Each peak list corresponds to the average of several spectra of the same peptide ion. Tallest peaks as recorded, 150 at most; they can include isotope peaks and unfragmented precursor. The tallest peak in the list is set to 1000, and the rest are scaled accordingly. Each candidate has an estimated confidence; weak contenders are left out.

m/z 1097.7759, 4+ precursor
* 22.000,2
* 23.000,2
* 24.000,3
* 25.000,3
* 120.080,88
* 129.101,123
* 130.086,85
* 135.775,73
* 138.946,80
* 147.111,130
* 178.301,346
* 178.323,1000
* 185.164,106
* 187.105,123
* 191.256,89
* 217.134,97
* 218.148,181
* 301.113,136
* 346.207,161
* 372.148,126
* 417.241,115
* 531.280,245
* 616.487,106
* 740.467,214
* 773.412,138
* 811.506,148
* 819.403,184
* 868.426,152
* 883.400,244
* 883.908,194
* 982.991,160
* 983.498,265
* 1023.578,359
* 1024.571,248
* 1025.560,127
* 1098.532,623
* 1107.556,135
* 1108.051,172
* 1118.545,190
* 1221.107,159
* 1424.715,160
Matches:
* VLGTGEKPAWHFTPDVTAGFTPEPSPFEQM[+15.9949]SQEELNAQAK (confidence 90%)
Modifications: oxidation on M30; Share of listed intensity explained: 35%; Cleavages seen: 10 of 39; Order taken from the database: V1-T13, P14-V16, T17-G19, F20-S25, P26-E33, E34-L35
Identified fragments:
  147.11 y1
  218.15 y2
  346.21 y3
  417.24 y4
  531.28 y5
  773.41 y7
  883.40 y15++
  1424.72 b13
  868.43 b16++
  982.99 b19++
  129.10 y1-H2O
  130.09 y1-NH3
  185.16 a2
  120.08 F immonium
  883.91 y15++ 13C
  983.50 b19++ 13C

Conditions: Sample: Escherichia coli. Spectra were acquired by HCD fragmentation.